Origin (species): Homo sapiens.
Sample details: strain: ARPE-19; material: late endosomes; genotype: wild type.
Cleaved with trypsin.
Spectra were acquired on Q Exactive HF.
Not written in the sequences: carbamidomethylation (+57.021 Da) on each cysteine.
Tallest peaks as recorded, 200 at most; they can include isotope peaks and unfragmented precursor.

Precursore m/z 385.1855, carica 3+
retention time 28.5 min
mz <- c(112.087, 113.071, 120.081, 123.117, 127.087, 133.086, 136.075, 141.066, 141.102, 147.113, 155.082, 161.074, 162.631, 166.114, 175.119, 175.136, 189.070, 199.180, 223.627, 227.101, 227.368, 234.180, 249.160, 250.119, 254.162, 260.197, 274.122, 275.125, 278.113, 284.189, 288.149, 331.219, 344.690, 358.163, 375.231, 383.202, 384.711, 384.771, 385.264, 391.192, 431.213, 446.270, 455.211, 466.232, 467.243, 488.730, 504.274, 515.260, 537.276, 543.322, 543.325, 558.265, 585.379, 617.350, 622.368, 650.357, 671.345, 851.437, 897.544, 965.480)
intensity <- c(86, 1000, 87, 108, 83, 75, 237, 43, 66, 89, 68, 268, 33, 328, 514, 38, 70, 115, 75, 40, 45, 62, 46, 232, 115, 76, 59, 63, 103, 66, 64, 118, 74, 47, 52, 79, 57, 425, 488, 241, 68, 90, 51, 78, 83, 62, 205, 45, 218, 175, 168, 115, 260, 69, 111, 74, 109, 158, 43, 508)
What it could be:
- GMNYLEDRR, 0.99
Elemental formula: C47H76N16O16S | Bonds covered: 7 of 8 | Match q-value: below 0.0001 | Species: Homo sapiens | Observed mass: 1152.535 Da | Stretches of unproven order: G1-M2
Matched peaks:
112.087  imm(R-NH3)
136.075  imm(Y)
161.074  a2
166.114  y2++
175.119  y1
189.070  b2
223.627  y3++
288.149  y4++
331.219  y2
344.690  y5++
358.163  internal LED
558.265  y4-NH3
671.345  y5-NH3
851.437  y6
965.480  y7